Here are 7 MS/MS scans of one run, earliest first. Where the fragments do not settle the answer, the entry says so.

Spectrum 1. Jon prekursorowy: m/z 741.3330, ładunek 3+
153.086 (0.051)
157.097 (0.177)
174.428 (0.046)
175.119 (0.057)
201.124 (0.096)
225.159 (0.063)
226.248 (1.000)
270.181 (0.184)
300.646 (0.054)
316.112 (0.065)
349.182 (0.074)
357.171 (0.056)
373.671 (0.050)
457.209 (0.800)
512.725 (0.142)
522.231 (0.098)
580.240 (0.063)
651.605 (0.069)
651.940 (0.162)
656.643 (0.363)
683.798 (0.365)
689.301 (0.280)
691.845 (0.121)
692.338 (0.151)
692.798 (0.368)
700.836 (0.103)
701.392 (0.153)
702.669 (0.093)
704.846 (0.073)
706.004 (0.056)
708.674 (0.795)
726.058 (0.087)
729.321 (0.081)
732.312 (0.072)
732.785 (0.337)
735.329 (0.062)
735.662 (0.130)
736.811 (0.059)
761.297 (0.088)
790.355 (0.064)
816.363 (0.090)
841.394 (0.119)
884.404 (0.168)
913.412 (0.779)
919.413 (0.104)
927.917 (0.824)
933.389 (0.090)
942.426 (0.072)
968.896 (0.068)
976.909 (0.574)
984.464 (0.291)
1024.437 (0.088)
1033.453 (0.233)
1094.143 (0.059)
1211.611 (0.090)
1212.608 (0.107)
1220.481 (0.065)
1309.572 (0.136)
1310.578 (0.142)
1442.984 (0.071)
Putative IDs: {"GVISSTRPGS(+79.97)SAEPSENHSSR": "50%", "GVISSTRPGSS(+79.97)AEPSENHSSR": "45%"}
Same sequence; the site is what is uncertain.
Assigned peaks (first sequence):
- 175.12: y1 +R
- 349.18: y3 +SS
- 300.65: y5(2+) +NH
- 729.32: y6 +E
- 816.36: y7 +S
- 913.41: y8 +P
- 457.21: y8(2+)
- 761.30: y14(2+)
- 933.39: y17(2+) +STR
- 976.91: y18(2+) +S
- 651.61: y18(3+)
- 1033.45: y19(2+) +I
- 689.30: y19(3+)
- 157.10: b2 +GV
- 270.18: b3 +I
- 701.39: b7
- 1309.57: b13
- 1024.44: b20(2+)
- 512.73: y9-H2O(2+)
- 790.36: y15-H3PO4(2+)
- 884.40: y17-H3PO4(2+)
- 927.92: y18-H3PO4(2+)
- 984.46: y19-H3PO4(2+)
- 1211.61: b13-H3PO4
- 708.67: parent-H3PO4(3+)
- 735.33: parent-H2O(3+)
- 735.66: parent-NH3(3+)
- 201.12: int IS
- 1212.61: b13-H3PO4 M+1
- 1310.58: b13 M+1

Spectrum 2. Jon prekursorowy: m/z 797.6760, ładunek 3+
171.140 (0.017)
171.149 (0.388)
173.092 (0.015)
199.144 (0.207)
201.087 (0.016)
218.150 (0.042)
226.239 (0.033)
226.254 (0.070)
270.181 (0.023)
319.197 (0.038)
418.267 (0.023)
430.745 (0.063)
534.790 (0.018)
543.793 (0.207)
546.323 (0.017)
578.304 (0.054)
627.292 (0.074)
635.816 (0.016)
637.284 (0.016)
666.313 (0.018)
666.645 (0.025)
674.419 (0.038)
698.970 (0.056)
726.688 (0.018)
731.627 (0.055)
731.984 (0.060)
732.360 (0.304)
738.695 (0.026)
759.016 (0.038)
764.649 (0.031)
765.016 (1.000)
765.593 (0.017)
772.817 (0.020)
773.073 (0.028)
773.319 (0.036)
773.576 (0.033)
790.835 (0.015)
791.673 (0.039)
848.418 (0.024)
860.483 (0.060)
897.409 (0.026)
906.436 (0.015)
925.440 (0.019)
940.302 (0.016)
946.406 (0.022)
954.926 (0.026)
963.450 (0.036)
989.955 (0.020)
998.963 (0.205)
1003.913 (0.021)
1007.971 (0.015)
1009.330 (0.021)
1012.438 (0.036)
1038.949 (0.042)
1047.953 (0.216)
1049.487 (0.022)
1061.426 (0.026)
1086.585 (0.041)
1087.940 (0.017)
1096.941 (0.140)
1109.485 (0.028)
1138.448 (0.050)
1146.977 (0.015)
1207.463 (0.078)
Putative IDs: {"VVADDARS(+79.97)EDS(+79.97)PEGEKQVTAK": "99%"}
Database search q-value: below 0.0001
Assigned peaks:
- 218.15: y2 +AK
- 319.20: y3 +T
- 418.27: y4 +V
- 546.32: y5 +Q
- 674.42: y6 +K
- 860.48: y8 +GE
- 430.75: y8(2+)
- 1086.59: y10 +PE
- 543.79: y10(2+)
- 627.29: y11(2+) +S(+79.97)
- 1003.91: y17(2+)
- 1061.43: y18(2+) +D
- 1096.94: y19(2+) +A
- 731.63: y19(3+)
- 764.65: y20(3+) +V
- 199.14: b2 +VV
- 270.18: b3 +A
- 1138.45: b10
- 534.79: y10-H2O(2+)
- 578.30: y11-H3PO4(2+)
- 635.82: y12-H3PO4(2+)
- 897.41: y16-H3PO4(2+)
- 954.93: y17-H3PO4(2+)
- 1012.44: y18-H3PO4(2+)
- 1047.95: y19-H3PO4(2+)
- 1087.94: y19-H2O(2+)
- 925.44: b9-H3PO4
- 1207.46: b11-H3PO4
- 171.15: a2
- 765.02: parent-H3PO4(3+)
- 791.67: parent-H2O(3+)
- 173.09: int TA

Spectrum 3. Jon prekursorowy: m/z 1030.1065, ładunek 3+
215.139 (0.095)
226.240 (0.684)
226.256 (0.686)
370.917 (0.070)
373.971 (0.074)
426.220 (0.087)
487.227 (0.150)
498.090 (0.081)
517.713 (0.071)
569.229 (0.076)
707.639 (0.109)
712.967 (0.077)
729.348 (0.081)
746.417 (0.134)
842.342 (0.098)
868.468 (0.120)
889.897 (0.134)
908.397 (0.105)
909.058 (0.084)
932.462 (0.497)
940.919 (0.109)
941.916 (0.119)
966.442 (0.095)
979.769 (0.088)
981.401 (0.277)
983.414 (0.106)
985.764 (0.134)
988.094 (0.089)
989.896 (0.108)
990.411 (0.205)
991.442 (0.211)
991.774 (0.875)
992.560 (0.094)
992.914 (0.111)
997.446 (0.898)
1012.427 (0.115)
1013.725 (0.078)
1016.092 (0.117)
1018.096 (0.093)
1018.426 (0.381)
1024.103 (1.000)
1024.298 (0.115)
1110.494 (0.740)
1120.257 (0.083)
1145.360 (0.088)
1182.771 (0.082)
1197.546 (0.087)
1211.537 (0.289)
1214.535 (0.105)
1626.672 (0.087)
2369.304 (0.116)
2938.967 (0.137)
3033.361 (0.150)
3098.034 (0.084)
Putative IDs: {"ENSRPS(+79.97)TASVSDVSENHTPETNNEHNR": "25%", "ENSRPSTAS(+79.97)VSDVSENHTPETNNEHNR": "15%", "ENSRPST(+79.97)ASVSDVSENHTPETNNEHNR": "10%", "none of these": "50%"}
Same sequence; the site is what is uncertain.
Assigned peaks (first sequence):
- 426.22: y3 +HNR
- 1110.49: y9
- 1211.54: y10 +T
- 990.41: y17(2+)
- 487.23: b4
- 1626.67: b15
- 989.90: b18(2+) +NHT
- 940.92: b18-H3PO4(2+)
- 981.40: b18-NH3(2+)
- 997.45: parent-H3PO4(3+)
- 1024.10: parent-H2O(3+)

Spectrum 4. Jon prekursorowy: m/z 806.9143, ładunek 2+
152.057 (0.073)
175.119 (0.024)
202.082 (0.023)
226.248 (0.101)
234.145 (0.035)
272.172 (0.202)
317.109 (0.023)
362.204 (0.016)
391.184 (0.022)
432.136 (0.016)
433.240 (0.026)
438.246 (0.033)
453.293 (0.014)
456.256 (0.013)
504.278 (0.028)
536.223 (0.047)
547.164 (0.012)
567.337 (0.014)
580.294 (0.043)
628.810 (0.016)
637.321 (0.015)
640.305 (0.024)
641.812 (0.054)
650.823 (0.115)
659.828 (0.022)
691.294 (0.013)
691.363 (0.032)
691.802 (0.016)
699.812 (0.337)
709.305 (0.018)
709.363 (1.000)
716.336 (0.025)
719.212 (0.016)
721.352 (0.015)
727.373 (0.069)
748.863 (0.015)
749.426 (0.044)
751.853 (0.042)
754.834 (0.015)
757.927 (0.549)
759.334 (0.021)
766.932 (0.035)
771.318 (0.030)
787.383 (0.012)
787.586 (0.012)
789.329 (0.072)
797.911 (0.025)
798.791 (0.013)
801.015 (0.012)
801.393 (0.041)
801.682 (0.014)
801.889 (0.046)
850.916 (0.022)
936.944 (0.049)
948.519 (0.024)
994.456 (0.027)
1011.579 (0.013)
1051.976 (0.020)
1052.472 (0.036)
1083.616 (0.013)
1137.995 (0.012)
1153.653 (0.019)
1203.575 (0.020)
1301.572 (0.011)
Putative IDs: {"RKVS(+79.97)NPSFIAAQSK": "90%"}
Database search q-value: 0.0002
Assigned peaks:
- 234.15: y2 +SK
- 362.20: y3 +Q
- 433.24: y4 +A
- 504.28: y5 +A
- 948.52: y9
- 453.29: b4-H3PO4
- 567.34: b5-H3PO4
- 1011.58: b9-H3PO4
- 1153.65: b11-H3PO4
- 757.93: parent-H3PO4(2+)
- 797.91: parent-H2O(2+)
Another precursor seems to contribute: SGGDDDGDVVAASASAHHEHIKDE, 3+, precursor 807.02. Ions: b3 202.08, b4 317.11, y3 391.18, b5 432.14, b6 547.16, b8 719.21

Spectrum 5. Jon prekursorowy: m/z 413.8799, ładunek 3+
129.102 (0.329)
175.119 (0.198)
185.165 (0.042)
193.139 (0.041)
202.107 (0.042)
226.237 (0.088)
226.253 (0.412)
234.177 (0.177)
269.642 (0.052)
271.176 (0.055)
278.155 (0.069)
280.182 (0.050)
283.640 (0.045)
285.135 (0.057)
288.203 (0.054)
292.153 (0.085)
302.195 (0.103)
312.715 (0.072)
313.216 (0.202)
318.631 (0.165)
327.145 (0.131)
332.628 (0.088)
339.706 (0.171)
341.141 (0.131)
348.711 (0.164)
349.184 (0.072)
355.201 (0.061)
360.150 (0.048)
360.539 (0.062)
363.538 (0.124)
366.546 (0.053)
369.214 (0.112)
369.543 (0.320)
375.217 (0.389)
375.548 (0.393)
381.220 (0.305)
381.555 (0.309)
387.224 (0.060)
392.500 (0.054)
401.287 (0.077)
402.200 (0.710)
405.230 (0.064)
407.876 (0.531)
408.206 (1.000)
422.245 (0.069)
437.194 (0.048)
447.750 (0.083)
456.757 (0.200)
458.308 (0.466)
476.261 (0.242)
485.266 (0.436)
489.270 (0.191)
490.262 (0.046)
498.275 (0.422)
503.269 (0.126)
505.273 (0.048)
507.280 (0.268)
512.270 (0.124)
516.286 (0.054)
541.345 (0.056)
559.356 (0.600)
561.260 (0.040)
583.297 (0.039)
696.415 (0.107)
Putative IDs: {"KTS(+79.97)FHTGLLR": "85%", "KT(+79.97)SFHTGLLR": "15%"}
Same sequence; the site is what is uncertain.
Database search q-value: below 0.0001
Assigned peaks (first sequence):
- 175.12: y1 +R
- 288.20: y2 +L
- 401.29: y3 +L
- 458.31: y4 +G
- 559.36: y5 +T
- 280.18: y5(2+)
- 696.42: y6 +H
- 348.71: y6(2+)
- 422.25: y7(2+) +F
- 341.14: b5(2+)
- 271.18: y2-NH3
- 541.35: y5-H2O
- 339.71: y6-H2O(2+)
- 456.76: y8-H3PO4(2+)
- 507.28: y9-H3PO4(2+)
- 583.30: b5-H3PO4
- 292.15: b5-H3PO4(2+)
- 332.63: b5-NH3(2+)
- 381.22: parent-H3PO4(3+)
- 407.88: parent-H2O(3+)
- 408.21: parent-NH3(3+)
- 285.14: int FH
- 381.56: parent-H3PO4(3+) M+1

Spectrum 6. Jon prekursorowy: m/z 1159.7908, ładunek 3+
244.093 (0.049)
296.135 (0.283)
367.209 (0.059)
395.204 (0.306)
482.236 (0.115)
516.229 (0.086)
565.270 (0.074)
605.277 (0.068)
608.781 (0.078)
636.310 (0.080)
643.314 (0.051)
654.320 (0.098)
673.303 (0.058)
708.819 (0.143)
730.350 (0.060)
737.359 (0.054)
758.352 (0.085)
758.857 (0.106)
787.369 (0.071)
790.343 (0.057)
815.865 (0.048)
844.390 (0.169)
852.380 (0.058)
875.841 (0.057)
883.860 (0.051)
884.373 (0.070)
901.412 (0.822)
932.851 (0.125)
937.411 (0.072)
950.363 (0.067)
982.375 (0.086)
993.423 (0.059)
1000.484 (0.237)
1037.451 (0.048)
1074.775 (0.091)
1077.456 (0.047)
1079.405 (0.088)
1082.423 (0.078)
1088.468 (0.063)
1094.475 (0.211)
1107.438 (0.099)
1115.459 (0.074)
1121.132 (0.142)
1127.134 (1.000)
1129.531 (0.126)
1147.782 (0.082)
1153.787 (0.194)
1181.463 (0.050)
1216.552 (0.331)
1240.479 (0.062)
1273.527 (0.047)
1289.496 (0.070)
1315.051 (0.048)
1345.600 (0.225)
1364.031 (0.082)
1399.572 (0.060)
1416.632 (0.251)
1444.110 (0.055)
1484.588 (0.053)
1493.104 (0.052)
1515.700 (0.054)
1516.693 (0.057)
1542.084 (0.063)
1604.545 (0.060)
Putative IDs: {"ASHVSTAT(+79.97)DEGS(+79.97)TAENEDVAESEVGGGSSSNHAK": "55%", "ASHVSTAT(+79.97)DEGST(+79.97)AENEDVAESEVGGGSSSNHAK": "30%", "ASHVST(+79.97)ATDEGS(+79.97)TAENEDVAESEVGGGSSSNHAK": "5%"}
Same sequence; the site is what is uncertain.
Assigned peaks (first sequence):
- 643.31: y6
- 730.35: y7 +S
- 787.37: y8 +G
- 844.39: y9 +G
- 901.41: y10 +G
- 1000.48: y11 +V
- 1129.53: y12 +E
- 565.27: y12(2+)
- 1216.55: y13 +S
- 608.78: y13(2+)
- 1345.60: y14 +E
- 673.30: y14(2+)
- 1416.63: y15 +A
- 708.82: y15(2+)
- 1515.70: y16 +V
- 758.35: y16(2+)
- 815.87: y17(2+) +D
- 937.41: y19(2+) +NE
- 1037.45: y21(2+) +AE
- 1542.08: y30(2+)
- 296.14: b3 +ASH
- 395.20: b4 +V
- 482.24: b5 +S
- 654.32: b7 +TA
- 950.36: b9 +T(+79.97)D
- 1079.41: b10 +E
- 1604.55: b15
- 993.42: y20-NH3(2+)
- 1493.10: y30-H3PO4(2+)
- 636.31: b7-H2O
- 737.36: b8-H3PO4
- 852.38: b9-H3PO4
- 932.85: b18-H3PO4(2+)
- 982.38: b19-H3PO4(2+)
- 1082.42: b21-H3PO4(2+)
- 367.21: a4
- 1127.13: parent-H3PO4(3+)
- 1153.79: parent-H2O(3+)
- 244.09: int EN
- 758.86: y16(2+) M+1
- 1516.69: y16 M+1

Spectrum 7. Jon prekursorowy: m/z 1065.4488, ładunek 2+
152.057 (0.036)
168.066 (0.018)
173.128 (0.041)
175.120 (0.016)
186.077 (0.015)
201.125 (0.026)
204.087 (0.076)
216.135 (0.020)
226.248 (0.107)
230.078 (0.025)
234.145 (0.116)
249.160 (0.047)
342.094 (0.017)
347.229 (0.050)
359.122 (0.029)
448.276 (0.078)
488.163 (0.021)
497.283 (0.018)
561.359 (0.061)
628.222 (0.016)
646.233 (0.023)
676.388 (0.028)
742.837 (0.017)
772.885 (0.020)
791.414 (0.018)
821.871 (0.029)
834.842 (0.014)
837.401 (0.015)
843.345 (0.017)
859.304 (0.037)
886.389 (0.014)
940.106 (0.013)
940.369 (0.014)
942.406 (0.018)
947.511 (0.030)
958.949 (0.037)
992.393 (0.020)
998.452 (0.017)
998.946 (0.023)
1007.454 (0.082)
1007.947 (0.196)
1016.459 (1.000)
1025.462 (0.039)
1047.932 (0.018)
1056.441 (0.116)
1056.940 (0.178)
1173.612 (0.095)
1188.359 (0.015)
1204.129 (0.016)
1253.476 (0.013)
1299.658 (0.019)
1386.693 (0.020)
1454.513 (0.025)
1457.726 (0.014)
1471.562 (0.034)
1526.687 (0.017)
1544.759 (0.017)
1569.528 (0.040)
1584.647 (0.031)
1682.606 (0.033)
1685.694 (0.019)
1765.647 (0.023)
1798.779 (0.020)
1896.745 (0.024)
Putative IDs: {"DNEESASGS(+79.97)PERDDITLSK": "80%", "DNEESAS(+79.97)GSPERDDITLSK": "15%"}
Same sequence; the site is what is uncertain.
Assigned peaks (first sequence):
- 234.15: y2 +SK
- 347.23: y3 +L
- 448.28: y4 +T
- 561.36: y5 +I
- 676.39: y6 +D
- 791.41: y7 +D
- 947.51: y8 +R
- 1173.61: y10 +PE
- 742.84: y13(2+) +SGS(+79.97)
- 821.87: y15(2+) +SA
- 886.39: y16(2+) +E
- 1007.95: y18(2+) +NE
- 230.08: b2 +DN
- 359.12: b3 +E
- 488.16: b4 +E
- 646.23: b6 +SA
- 1454.51: b13
- 1569.53: b14 +D
- 1682.61: b15 +I
- 1896.75: b17 +TL
- 992.39: b18(2+) +S
- 216.14: y2-H2O
- 1299.66: y12-H3PO4
- 1386.69: y13-H3PO4
- 1457.73: y14-H3PO4
- 1544.76: y15-H3PO4
- 772.89: y15-H3PO4(2+)
- 837.40: y16-H3PO4(2+)
- 942.41: y17-NH3(2+)
- 958.95: y18-H3PO4(2+)
- 342.09: b3-NH3
- 628.22: b6-H2O
- 859.30: b9-H3PO4
- 1471.56: b14-H3PO4
- 1584.65: b15-H3PO4
- 1685.69: b16-H3PO4
- 1765.65: b16-H2O
- 843.35: b16-H3PO4(2+)
- 1798.78: b17-H3PO4
- 940.37: b17-NH3(2+)
- 1016.46: parent-H3PO4(2+)
- 1056.44: parent-H2O(2+)
- 1056.94: parent-NH3(2+)
- 173.13: int LS-CO
- 201.13: int LS

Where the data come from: Material from Arabidopsis thaliana was analysed. The study tracks how the Arabidopsis phosphoproteome responds to abscisic acid over time in shoots and roots. Two-week-old wild-type Col-0 seedlings were treated with 50 µM ABA for 0, 15, 30 and 90 min, with three independent biological replicates per condition. Experimental condition: strain: Col-0; genotype: wild type; material: root; treatment: abscisic acid (ABA); dose: 50 µM; time: 0 min; extract: phosphopeptide enrichment (HAMMOC). Digestion of the proteins employed trypsin. The fragmentation method was HCD, and the measurements were made on Q Exactive.